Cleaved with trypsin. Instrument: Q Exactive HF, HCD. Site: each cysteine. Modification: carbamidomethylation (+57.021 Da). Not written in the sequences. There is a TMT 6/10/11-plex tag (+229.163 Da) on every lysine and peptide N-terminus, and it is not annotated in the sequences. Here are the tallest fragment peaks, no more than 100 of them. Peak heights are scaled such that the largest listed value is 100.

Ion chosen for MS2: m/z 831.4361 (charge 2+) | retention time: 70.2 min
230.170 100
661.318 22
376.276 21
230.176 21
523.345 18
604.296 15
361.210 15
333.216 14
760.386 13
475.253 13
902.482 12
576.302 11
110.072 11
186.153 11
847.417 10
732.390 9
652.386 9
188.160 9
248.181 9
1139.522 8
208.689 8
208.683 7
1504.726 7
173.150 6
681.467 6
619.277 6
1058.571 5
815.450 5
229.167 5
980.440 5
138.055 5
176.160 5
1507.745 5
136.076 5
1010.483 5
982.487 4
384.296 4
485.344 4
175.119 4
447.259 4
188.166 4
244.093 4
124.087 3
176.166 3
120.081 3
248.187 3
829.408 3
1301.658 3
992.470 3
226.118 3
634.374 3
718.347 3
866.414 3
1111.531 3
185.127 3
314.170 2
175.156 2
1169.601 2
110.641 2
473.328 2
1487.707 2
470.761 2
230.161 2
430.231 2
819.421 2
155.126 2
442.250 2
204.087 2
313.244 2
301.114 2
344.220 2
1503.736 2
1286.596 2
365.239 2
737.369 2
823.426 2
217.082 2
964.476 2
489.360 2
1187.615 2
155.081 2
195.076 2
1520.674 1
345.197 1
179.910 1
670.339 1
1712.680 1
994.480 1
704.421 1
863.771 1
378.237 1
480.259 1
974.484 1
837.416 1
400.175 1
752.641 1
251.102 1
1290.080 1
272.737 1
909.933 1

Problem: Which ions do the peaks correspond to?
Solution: y1 +K = 376.276, y2 +F = 523.345, y3 +E = 652.386, y4 +Y = 815.450, y5 +S = 902.482, y7 +GV = 1058.571, y8 +E = 1187.615, y9 +N = 1301.658, b1 +M = 361.210, b2 +N = 475.253, b3 +E = 604.296, b4 +G = 661.318, b5 +V = 760.386, b6 +S = 847.417, b7 +Y = 1010.483, b8 +E = 1139.522, b9 +F = 1286.596, y3-H2O = 634.374, y8-H2O = 1169.601, b6-H2O = 829.408, b7-H2O = 992.470, a1 = 333.216, a2 = 447.259, a3 = 576.302, a5 = 732.390, a6 = 819.421, a7 = 982.487, a8 = 1111.531, int(NEG) = 301.114, imm F = 120.081, imm Y = 136.076, cleaved tag = 230.170

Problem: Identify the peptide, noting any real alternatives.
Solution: MNEGVSYEFK
Match probability: 99%
Next best: none in contention

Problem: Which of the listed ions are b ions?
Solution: b1, b2, b3, b4, b5, b6, b7, b8 and b9.

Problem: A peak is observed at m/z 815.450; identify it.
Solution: It is y4 at m/z 815.450: the last 4 residues (YEFK), charge 1+.

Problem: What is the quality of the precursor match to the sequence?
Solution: A theoretical m/z of 831.4341 puts the error at +2.4 ppm.

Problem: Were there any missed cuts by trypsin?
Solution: None.